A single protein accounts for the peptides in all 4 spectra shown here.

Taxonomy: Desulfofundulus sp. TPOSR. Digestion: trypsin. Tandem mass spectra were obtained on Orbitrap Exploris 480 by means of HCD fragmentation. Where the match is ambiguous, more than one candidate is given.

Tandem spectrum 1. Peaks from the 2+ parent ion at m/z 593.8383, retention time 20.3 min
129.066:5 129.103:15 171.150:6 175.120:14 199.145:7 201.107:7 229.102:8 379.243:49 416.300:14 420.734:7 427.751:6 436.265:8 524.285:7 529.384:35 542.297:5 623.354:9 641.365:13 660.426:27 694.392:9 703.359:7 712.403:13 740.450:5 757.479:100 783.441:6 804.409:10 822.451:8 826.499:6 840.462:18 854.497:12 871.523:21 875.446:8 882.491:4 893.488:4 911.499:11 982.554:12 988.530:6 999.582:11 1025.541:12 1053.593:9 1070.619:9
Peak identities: {"171.150": "a2", "175.120": "y1", "199.145": "b2", "703.359": "y7", "804.409": "y8", "822.451": "b9-H2O", "840.462": "b9", "875.446": "y9", "893.488": "b10-H2O", "911.499": "b10", "988.530": "y10"}
First choice: VVLATGMAPATR 99%

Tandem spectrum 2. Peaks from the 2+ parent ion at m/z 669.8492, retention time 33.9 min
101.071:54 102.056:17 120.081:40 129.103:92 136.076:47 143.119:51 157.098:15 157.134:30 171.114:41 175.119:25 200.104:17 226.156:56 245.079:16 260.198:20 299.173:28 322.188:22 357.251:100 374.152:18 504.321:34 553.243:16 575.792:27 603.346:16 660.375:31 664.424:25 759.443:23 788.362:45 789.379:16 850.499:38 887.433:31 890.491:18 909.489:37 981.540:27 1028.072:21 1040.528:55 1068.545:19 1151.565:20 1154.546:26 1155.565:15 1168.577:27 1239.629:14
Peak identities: {"101.071": "Imm-Q", "120.081": "Imm-F", "136.076": "Imm-Y", "143.119": "a2", "171.114": "b2", "200.104": "int. AQ", "226.156": "int. PK", "260.198": "y2", "299.173": "b3", "357.251": "y3", "374.152": "int. QMN", "504.321": "y4", "553.243": "int. NQYF", "909.489": "y7", "1040.528": "y8", "1151.565": "y9-NH3", "1168.577": "y9", "1239.629": "y10"}
First choice: VAQMNQYFPKL 99%

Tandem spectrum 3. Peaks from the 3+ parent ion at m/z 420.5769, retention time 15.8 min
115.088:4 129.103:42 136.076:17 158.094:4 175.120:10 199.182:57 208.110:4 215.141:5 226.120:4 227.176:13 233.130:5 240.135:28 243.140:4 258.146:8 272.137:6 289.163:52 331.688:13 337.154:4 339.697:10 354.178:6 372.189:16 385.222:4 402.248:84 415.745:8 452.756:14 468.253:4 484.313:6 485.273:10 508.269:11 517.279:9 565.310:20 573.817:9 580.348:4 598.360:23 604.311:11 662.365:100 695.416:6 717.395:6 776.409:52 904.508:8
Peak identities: {"136.076": "Imm-Y", "158.094": "y1-NH3", "175.120": "y1", "199.182": "a2", "227.176": "b2", "240.135": "int. EK-H2O", "258.146": "int. EK", "272.137": "y3-NH3", "289.163": "y3", "331.688": "y6^2", "339.697": "b6-NH3^2", "354.178": "int. EKN-H2O", "372.189": "int. EKN", "385.222": "y4-NH3", "402.248": "y4", "452.756": "y8^2", "484.313": "b4", "485.273": "int. IEKN", "508.269": "y9-H2O^2", "517.279": "y9^2", "565.310": "y5", "573.817": "y10^2", "580.348": "b5-H2O", "598.360": "b5", "662.365": "y6", "695.416": "b6", "776.409": "y7", "904.508": "y8"}
First choice: IIEKNPYLGGR 99%

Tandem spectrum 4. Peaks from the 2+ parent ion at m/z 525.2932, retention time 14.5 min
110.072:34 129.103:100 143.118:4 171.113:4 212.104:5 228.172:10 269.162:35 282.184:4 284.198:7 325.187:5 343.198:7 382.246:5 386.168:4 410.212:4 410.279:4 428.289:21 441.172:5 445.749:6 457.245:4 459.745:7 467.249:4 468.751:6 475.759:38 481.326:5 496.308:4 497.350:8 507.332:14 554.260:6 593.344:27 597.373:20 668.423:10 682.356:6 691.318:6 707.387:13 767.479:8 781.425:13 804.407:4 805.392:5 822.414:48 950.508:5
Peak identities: {"110.072": "Imm-H", "212.104": "int. NP", "228.172": "b2", "269.162": "y2", "325.187": "b3-H2O", "343.198": "b3", "382.246": "y3", "441.172": "int. DNPN", "457.245": "b4", "459.745": "b8^2", "467.249": "y8-NH3^2", "475.759": "y8^2", "593.344": "y5", "707.387": "y6", "781.425": "b7", "804.407": "y7-H2O", "805.392": "y7-NH3", "822.414": "y7", "950.508": "y8"}
First choice: VKDNPNIHL 99%

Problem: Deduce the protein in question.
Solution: Quinone-modifying oxidoreductase subunit QmoA (SAMN02745219_03059, A0A1M6L541, Desulfofundulus thermosubterraneus).

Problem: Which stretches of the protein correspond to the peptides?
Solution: IIEKNPYLGGR (31-41), VAQMNQYFPKL (42-52), VKDNPNIHL (301-309), VVLATGMAPATR (346-357).

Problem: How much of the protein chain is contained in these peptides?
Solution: 10% of the protein: 43 of 413 residues.